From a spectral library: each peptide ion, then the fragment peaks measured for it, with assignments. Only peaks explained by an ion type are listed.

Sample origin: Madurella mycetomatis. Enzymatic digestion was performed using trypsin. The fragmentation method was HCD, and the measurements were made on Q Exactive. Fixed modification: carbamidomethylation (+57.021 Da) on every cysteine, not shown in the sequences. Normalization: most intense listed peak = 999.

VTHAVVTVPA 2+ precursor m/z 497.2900
173.128	383	a2
181.109	27	internal-HA-CO
183.113	34	b2-H2O
187.108	999	y2
201.124	172	b2
209.104	94	internal-HA
239.114	52	internal-TH
308.172	67	internal-HAV
310.150	105	internal-THA
320.171	106	b3-H2O
338.182	234	b3
381.225	75	a4
391.208	67	b4-H2O
407.239	32	internal-HAVV
409.219	441	b4
480.292	54	a5
490.281	95	b5-H2O
508.287	291	b5
607.356	62	b6
690.393	153	b7-H2O
Confidence in the match: 99%

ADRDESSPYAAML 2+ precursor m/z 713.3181
263.141	253	y2
332.162	150	internal-PYA
343.174	79	b3
403.199	81	internal-PYAA
420.679	268	b8-H2O++
429.684	397	b8++
458.202	122	b4
511.217	115	b9++
587.241	178	b5
733.310	163	a7
743.298	490	b7-H2O
761.308	668	b7
993.427	364	a9
1021.423	618	b9
1064.469	384	a10
1092.458	388	b10
1135.510	999	a11
1163.492	493	b11
Confidence in the match: 99%